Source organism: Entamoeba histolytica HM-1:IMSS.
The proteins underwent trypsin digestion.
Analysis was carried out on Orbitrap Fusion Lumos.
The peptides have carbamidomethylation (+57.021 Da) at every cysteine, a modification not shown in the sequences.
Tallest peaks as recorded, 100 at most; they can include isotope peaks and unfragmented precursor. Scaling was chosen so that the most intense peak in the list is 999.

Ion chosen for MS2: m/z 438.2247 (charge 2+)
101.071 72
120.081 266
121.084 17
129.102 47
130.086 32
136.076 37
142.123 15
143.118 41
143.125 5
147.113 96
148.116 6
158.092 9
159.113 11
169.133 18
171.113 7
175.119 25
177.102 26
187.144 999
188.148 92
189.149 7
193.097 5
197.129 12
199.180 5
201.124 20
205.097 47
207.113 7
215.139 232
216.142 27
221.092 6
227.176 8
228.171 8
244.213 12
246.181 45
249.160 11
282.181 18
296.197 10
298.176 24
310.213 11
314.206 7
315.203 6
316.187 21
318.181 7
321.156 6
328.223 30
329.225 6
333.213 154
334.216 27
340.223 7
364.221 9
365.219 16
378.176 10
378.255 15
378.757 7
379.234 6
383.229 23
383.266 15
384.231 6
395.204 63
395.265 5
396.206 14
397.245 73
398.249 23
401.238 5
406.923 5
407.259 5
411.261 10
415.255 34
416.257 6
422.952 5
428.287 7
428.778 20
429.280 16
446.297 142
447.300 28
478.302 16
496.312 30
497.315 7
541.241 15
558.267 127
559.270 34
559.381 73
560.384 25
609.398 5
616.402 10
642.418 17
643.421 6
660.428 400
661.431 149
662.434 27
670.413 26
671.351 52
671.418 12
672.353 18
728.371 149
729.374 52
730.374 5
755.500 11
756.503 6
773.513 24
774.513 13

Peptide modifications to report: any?
No modification to report.

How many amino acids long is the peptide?
7 residues.

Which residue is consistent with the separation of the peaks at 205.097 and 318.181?
The gap comes to 113.084. The residue that fits is leucine or isoleucine (L/I), residue mass 113.084.

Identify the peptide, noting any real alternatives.
FGLYGYR, 99%

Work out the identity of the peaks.
120.081	imm. F
121.084	imm. F 13C
136.076	imm. Y
158.092	y1-NH3
175.119	y1
177.102	a2
205.097	b2
318.181	b3
321.156	y2-NH3
378.176	y3-NH3
395.204	y3
396.206	y3 13C
541.241	y4-NH3
558.267	y4
559.270	y4 13C
671.351	y5
672.353	y5 13C
728.371	y6
729.374	y6 13C
730.374	y6 13C2
Likely interfering peptide: TLTIISVK (2+, m/z 437.78): y1 147.113, b2 215.139, y2 246.181, b3 316.187, y3 333.213, y4 446.297, y5 559.381, y6 660.428, y7 773.513